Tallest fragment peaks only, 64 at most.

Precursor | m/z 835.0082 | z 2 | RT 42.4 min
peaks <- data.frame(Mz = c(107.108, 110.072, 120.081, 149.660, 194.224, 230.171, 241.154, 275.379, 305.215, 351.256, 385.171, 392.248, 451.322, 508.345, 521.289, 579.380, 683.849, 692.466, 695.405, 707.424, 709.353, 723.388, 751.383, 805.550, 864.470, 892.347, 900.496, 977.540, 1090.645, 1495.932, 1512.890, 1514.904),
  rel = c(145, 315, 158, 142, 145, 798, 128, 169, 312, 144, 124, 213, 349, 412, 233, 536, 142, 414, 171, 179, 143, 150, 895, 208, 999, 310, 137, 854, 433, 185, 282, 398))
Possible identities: {"[+304.2071]-SETELLLAGK[+304.2071]": "99%"}
Modifications: a TMTpro tag on the N-terminus and a TMTpro tag on K10 | Formula: C62[13C]14H131N13[15N]4O23 | Monoisotopic mass: 1667.9955 Da | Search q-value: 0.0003 | Organism: Mus musculus | Measured neutral mass: 1668.002 Da | Residues the ladder does not order: T3-E4
Ion assignments: 864.47 [b5] | 751.38 [b4] | 579.38 [y3] | 1090.65 [b7] | 692.47 [y4] | 508.35 [y2] | 451.32 [y1] | 305.22 [cleaved tag] | 521.29 [b2] | 392.25 [b1] | 805.55 [y5] | 723.39 [a4]

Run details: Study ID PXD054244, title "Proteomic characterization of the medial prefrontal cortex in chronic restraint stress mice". Sample from Mus musculus. Sample details: material: medial prefrontal cortex. Peptides were generated by digestion with trypsin. Mass spectrometer: Orbitrap Fusion Lumos.